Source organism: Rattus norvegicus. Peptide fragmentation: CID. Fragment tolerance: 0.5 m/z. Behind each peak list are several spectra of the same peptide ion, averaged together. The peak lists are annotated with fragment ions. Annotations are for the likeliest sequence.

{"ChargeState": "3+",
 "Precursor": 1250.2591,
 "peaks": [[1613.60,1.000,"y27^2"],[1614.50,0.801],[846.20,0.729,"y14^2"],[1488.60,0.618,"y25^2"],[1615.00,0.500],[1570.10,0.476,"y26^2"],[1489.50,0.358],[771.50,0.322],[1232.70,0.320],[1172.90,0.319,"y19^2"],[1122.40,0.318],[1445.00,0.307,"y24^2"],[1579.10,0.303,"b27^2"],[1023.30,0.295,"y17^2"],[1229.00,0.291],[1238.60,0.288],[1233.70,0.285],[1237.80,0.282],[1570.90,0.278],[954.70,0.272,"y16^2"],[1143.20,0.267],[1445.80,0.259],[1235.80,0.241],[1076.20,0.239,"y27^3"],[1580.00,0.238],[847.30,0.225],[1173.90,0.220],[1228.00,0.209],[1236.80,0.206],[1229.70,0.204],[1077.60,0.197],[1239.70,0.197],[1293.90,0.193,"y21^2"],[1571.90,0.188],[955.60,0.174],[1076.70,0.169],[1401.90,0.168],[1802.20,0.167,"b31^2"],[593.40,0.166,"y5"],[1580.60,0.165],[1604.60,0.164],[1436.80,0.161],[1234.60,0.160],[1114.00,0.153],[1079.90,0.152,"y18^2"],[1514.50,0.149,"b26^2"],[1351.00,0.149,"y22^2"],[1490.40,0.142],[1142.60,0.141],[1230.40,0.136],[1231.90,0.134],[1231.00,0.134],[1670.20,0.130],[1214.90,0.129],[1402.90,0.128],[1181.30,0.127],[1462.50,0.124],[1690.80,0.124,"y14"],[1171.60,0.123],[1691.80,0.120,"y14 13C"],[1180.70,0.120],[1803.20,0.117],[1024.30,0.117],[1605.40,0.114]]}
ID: E[Glu->pyro-Glu]VLSISYSSTNLEWLHGC[Carbamidomethyl]PPPYHTFEEPSYVK
Match confidence: 99%
Monoisotopic mass: 3747.7555 Da
Cleavages seen: 14 of 31
Source protein: Cytochrome c oxidase subunit 1 (Mt-co1, P05503)
Order taken from the database: E1-I5, S9-T10, L12-E13, G17-C18, P19-E26, P28-V31